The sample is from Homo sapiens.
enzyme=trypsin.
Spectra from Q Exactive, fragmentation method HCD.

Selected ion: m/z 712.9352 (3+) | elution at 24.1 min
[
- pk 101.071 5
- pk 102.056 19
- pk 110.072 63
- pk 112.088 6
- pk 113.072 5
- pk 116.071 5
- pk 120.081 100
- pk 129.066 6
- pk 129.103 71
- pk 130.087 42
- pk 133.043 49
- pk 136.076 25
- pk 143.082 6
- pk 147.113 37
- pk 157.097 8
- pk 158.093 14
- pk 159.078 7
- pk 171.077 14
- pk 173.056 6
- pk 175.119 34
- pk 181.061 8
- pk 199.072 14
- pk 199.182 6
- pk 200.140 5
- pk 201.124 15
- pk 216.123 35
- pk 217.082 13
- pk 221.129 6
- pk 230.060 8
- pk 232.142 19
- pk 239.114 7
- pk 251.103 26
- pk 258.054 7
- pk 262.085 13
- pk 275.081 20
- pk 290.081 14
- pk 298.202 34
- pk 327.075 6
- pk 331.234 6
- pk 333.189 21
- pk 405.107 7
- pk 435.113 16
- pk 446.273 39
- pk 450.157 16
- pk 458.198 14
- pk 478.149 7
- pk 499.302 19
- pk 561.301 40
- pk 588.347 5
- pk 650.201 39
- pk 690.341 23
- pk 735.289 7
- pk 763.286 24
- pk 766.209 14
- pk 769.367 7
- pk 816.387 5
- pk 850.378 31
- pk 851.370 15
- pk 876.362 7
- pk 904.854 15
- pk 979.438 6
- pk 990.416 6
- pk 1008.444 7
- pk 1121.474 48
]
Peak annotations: immonium E at 102.056; immonium R-17 at 112.088; immonium F at 120.081; a1 at 133.043; y1-17 at 158.093; y1 at 175.119; y2 at 232.142; b2-17 at 258.054; b2 at 275.081; y3 at 333.189; internal C(+57.02)ED at 405.107; b3 at 435.113; y4 at 446.273; y5 at 561.301; y6 at 690.341; y13-17^2 at 735.289; b6 at 766.209; y7 at 850.378; y9 at 1008.444
Peptide candidates:
1. C(+57.02)NC(+57.02)ESDFTDGTC(+57.02)EDLTGR, secure, 99%
Mods: carbamidomethylation on C1, carbamidomethylation on C3 and carbamidomethylation on C12
Chemical formula: C81H125N25O37S3
Precursor mass error: +0.3 ppm
Share of listed intensity explained: 39%
Protein match: Laminin subunit alpha-5 (LAMA5, O15230)
Location: 429-446
Protein's organism: Homo sapiens
Residues the ladder does not order: C1-N2, E4-D6, F7-D9, G10-T11